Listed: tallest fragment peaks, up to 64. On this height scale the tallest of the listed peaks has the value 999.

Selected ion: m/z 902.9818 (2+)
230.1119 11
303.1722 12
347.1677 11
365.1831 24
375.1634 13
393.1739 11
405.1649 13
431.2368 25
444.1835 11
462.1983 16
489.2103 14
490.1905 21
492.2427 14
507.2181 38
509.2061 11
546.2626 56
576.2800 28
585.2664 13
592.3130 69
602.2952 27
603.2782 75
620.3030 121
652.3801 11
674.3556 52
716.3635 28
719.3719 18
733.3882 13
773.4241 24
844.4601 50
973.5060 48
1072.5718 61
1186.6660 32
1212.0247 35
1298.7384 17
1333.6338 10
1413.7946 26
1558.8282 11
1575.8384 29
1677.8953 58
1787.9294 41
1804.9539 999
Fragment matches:
303.17,y(2)
431.24,y(3)
546.26,y(4)
674.36,y(5)
1298.74,y(11)
1575.84,y(13)
230.11,b(3)
393.17,b(4)
507.22,b(5)
620.30,b(6)
719.37,b(7)
1558.83,y(13)-NH3
375.16,b(4)-H2O
489.21,b(5)-H2O
490.19,b(5)-NH3
602.30,b(6)-H2O
603.28,b(6)-NH3
365.18,a(4)
1804.95,prec
492.24,internal TYNI
Top hit: GATYNIVVEALKDQQR
Reliability: 55%
Not ruled out: GATYNVIVEALKDQQR (prob. 15%)
The peaks leave doubt about the order of one residue pair.
Neutral mass: 1803.949 Da

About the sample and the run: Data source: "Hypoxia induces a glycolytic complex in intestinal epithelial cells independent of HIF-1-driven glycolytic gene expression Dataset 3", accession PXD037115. The sample analysed here came from Homo sapiens. The peptides come from proteins digested with trypsin. MS used: Q Exactive. Where isotope peaks gave a fragment's charge, it was converted to its singly charged m/z.